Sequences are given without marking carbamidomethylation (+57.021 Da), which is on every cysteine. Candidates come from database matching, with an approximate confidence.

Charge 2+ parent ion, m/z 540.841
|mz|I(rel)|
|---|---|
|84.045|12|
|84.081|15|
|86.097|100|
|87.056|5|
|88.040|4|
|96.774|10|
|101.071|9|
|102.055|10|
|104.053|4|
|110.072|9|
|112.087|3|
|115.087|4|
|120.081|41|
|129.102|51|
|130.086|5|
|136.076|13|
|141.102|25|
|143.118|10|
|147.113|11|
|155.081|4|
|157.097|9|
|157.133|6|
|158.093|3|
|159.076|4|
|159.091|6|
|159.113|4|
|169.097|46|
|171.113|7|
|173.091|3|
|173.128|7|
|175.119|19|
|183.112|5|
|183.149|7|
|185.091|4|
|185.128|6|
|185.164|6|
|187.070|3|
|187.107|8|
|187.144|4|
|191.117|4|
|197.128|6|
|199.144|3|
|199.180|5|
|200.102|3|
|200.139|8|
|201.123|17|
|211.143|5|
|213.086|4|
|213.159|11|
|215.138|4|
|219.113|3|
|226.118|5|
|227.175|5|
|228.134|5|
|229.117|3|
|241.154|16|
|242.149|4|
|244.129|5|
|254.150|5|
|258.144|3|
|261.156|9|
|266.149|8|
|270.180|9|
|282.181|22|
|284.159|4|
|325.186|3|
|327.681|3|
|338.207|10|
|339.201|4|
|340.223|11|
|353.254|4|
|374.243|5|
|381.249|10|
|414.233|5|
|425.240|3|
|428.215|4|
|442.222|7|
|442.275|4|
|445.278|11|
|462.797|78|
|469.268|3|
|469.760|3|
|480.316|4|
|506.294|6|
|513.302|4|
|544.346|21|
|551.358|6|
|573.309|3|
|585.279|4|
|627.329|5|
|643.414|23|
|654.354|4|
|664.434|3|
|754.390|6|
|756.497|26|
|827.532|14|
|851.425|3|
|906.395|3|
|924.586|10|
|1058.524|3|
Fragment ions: 86.097 imm(L/I), 462.797 y9(2+), 129.102 a2, 756.497 y7, 643.414 y6, 282.181 PAL internal, 544.346 y5, 84.081 imm(K-NH3), 827.532 y8, 445.278 y4, 147.113 y1, 924.586 y9, 381.249 VPAL internal, 261.156 y2, 157.097 b2, 270.180 VVA internal, 551.358 PALVVA internal, 254.150 b3, 374.243 y3, 244.129 y2-NH3, 130.086 y1-NH3, 87.056 imm(N), 480.316 PALVV internal, 325.186 b4
Peptide call: GVPALVVALNK
Reliability: 0.99
Mods: none
Share of listed intensity explained: 46%
Precursor neutral mass: 1079.667 Da
Termini: one end was not made by the enzyme

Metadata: Sample details: organism: Synechococcus; treatment: cyanophage infection. Protease used: trypsin. Data were collected with HCD fragmentation on Q Exactive.